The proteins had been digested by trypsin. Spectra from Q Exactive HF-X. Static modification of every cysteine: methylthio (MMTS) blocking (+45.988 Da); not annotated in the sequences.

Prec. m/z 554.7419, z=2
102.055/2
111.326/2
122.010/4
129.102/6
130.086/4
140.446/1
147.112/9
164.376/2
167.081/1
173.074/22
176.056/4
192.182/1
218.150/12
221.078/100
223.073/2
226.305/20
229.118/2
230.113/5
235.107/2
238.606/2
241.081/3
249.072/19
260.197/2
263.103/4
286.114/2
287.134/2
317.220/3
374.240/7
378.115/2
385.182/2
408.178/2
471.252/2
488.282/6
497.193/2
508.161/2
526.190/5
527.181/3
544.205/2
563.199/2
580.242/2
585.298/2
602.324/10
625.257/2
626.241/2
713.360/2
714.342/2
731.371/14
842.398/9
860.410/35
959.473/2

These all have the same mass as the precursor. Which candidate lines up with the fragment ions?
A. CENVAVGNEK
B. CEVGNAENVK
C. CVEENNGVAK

C
For the b and y ions, the match counts are 3 for A, 4 for B and 11 for C.

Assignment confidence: high, 99%
Peak identities: 102.055 imm(E) | 122.010 a1 | 129.102 y1-H2O | 130.086 y1-NH3 | 147.112 y1 | 218.150 y2 | 221.078 a2 | 229.118 internal VE | 249.072 b2 | 286.114 internal NNG | 317.220 y3 | 374.240 y4 | 378.115 b3 | 385.182 internal NNGV | 471.252 y5-NH3 | 488.282 y5 | 585.298 y6-NH3 | 602.324 y6 | 713.360 y7-H2O | 714.342 y7-NH3 | 731.371 y7 | 842.398 y8-H2O | 860.410 y8 | 959.473 y9